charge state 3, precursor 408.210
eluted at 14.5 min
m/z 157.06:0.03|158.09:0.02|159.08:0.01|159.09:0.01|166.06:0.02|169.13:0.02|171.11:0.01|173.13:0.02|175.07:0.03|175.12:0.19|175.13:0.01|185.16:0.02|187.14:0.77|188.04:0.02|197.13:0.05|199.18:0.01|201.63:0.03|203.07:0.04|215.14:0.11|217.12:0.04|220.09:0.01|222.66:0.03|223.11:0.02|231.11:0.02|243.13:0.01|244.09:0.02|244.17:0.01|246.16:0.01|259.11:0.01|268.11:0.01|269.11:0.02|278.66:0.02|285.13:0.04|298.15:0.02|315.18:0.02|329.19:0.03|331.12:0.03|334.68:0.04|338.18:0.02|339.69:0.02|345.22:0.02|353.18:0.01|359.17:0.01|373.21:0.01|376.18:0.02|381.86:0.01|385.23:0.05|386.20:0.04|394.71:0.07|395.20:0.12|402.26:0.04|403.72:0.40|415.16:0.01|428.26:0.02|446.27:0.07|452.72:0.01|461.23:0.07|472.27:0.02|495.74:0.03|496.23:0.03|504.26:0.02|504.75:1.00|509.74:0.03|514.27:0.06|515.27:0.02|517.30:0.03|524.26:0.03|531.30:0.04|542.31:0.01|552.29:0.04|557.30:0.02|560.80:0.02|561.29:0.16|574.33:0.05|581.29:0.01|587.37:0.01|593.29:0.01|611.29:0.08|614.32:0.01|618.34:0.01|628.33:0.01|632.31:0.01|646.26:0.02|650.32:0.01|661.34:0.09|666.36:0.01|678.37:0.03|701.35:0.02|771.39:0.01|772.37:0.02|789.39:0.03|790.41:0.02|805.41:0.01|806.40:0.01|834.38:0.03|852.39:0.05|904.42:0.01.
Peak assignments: 175.12: y1 +R, 402.26: y3 +AR, 201.63: y3++, 531.30: y4 +E, 678.37: y5 +F, 339.69: y5++, 403.72: y6++ +Q, 461.23: y7++ +D, 504.75: y8++ +S, 561.29: y9++ +L, 215.14: b2 +TL, 158.09: y1-NH3, 385.23: y3-NH3, 514.27: y4-NH3, 661.34: y5-NH3, 789.39: y6-NH3, 394.71: y6-H2O++, 395.20: y6-NH3++, 904.42: y7-NH3, 452.72: y7-NH3++, 495.74: y8-H2O++, 496.23: y8-NH3++, 552.29: y9-H2O++, 197.13: b2-H2O, 187.14: a2, 175.07: internal-SD-CO, 203.07: internal-SD, 244.09: internal-DQ, 331.12: internal-SDQ
Sequence: TLSDQFEARR, confident, 99%
Mods: none
Calculated mass: 1221.6102 Da
Explained intensity: 71%
Bonds covered: 8 of 9
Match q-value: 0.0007
Observed mass: 1221.608 Da
Stretches of unproven order: A8-R9

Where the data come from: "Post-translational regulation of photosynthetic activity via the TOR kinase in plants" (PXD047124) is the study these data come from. Sample species: Nicotiana benthamiana. Sample details: material: leaf; treatment: AZD-8055 (TOR inhibitor); dose: 10 µM. Cleaved with trypsin. Spectra were recorded on Q Exactive using HCD fragmentation.